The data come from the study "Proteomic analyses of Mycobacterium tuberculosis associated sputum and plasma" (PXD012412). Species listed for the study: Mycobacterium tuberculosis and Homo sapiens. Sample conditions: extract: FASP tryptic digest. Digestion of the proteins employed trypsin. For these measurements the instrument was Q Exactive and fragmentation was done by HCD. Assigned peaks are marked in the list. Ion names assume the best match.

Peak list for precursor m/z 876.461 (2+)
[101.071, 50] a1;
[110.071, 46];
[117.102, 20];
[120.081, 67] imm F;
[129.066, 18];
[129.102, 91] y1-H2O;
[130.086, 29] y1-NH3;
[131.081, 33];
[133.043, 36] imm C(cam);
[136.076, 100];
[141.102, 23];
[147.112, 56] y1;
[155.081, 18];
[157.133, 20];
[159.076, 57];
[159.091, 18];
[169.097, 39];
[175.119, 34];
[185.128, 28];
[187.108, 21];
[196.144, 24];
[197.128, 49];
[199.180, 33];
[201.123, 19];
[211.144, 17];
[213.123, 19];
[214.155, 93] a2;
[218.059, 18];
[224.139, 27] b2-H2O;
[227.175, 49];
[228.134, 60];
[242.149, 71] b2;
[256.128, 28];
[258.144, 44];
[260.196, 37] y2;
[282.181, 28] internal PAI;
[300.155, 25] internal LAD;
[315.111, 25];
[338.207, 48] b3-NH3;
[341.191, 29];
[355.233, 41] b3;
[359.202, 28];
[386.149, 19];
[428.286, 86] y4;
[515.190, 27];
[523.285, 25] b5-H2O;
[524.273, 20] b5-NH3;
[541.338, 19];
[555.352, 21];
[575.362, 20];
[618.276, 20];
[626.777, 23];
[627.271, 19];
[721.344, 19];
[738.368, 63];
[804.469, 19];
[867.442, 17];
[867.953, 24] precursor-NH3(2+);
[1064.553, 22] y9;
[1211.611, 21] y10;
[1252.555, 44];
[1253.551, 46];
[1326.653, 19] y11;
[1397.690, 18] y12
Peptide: QLLADFSC(+57.02)NKFPAIK
Confidence: 0.99
PTMs: carbamidomethylation on C8 | Molecular formula: C80H126N20O22S | Theoretical neutral mass: 1750.9076 Da | Cleavages seen: 8 of 14 | From protein: Protein-glutamine gamma-glutamyltransferase E (TGM3, Q08188) | Position in protein: 670-684 | Taxon: Homo sapiens | Residues the ladder does not order: Q1-L2, S7-F11, P12-A13